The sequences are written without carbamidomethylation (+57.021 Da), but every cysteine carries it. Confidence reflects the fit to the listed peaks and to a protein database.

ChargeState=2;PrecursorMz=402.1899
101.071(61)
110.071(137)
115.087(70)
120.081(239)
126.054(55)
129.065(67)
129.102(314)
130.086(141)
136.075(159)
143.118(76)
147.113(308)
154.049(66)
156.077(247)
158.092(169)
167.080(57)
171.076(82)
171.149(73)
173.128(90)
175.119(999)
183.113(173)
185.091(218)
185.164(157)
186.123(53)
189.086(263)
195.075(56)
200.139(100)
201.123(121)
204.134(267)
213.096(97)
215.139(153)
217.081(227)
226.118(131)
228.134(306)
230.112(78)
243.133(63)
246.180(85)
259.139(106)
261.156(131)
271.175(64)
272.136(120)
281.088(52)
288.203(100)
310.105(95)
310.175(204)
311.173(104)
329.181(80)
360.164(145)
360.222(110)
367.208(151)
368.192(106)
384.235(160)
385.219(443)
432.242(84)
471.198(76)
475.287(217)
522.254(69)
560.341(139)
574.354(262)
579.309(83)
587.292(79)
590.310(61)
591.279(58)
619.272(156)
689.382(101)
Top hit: SEVQFGH (55%)
Measured neutral mass: 802.365 Da
Fragment matches:
101.071  immonium Q
110.071  immonium H
120.081  immonium F
156.077  y1
189.086  a2
213.096  y2
217.081  b2
360.164  y3
471.198  y4-NH3
587.292  y5
591.279  b5

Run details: The sample comes from Arabidopsis thaliana. The study looks for proteins that interact with QQS in Arabidopsis anthers at flower stages 12-15. Anthers from plants overexpressing tagged QQS (35S:QQS-Flag or 35S:QQS-GFP) and from wild type were immunoprecipitated with anti-FLAG or anti-GFP and analysed by MS. Wild type serves as the background control for each tag. Recorded for this sample: material: anthers; time: flower stage 12-15; genotype: wild type; extract: anti-FLAG immunoprecipitation. The proteins underwent trypsin digestion. The instrument was LTQ, and the fragmentation method was HCD.